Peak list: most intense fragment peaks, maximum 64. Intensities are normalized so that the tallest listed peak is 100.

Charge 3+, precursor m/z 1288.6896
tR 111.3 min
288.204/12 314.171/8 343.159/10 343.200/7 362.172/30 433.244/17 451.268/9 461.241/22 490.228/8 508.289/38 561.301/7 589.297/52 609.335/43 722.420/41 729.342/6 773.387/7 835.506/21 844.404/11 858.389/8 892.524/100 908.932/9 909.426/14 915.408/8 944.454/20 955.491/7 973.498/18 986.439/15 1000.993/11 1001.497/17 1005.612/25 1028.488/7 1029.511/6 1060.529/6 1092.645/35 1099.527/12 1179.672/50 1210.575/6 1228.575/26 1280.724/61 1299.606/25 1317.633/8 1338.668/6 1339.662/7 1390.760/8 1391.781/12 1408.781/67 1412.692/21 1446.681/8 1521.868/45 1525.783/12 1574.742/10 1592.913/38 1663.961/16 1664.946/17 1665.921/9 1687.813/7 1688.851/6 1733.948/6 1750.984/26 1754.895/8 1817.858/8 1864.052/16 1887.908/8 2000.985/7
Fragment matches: y(2) +IR 288.204 | y(3) +Y 451.268 | y(4) +G 508.289 | y(5) +T 609.335 | y(6) +L 722.420 | y(7) +L 835.506 | y(8) +G 892.524 | y(9) +L 1005.612 | y(10) +S 1092.645 | y(11) +S 1179.672 | y(12) +T 1280.724 | y(13) +Q 1408.781 | y(14) +I 1521.868 | y(15) +A 1592.913 | y(16) +A 1663.961 | y(17) +S 1750.984 | y(18) +L 1864.052 | b(3) +FVD 362.172 | b(4) +V 461.241 | b(5) +Q 589.297 | b(7) +PS 773.387 | b(9) +SL 973.498 | b(10) +S 1060.529 | b(12) +QE 1317.633 | b(13) +E 1446.681 | b(14) +Q 1574.742 | b(15) +L 1687.813 | b(17) +EA 1887.908 | b(18) +I 2000.985 | y(13)-H2O 1390.760 | y(17)-NH3 1733.948 | b(9)-H2O 955.491 | b(12)-H2O 1299.606 | a(4) 433.244 | a(5) 561.301 | internal VDV 314.171 | internal DVQ 343.159 | internal IQT 343.200
Match: FVDVQPSSLSQEEQLEAILSAAIQTSSLGLLTGYIR
ID confidence: 0.99
Modifications: none | Calculated mass: 3863.0204 Da | Share of listed intensity explained: 76% | Cleavages seen: 28 of 35 | Protein: Protein ELYS (AHCTF1, Q8WYP5) | Location: 531-566 | Protein's organism: Homo sapiens | Neutral mass: 3863.047 Da | Residues the ladder does not order: F1-D3, P6-S7, S8-L9, Q11-E12, E16-A17, I35-R36

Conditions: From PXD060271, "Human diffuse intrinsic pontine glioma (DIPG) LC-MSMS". The sample comes from Homo sapiens. Proteolytic enzyme: trypsin. Data were collected with HCD fragmentation on Q Exactive HF.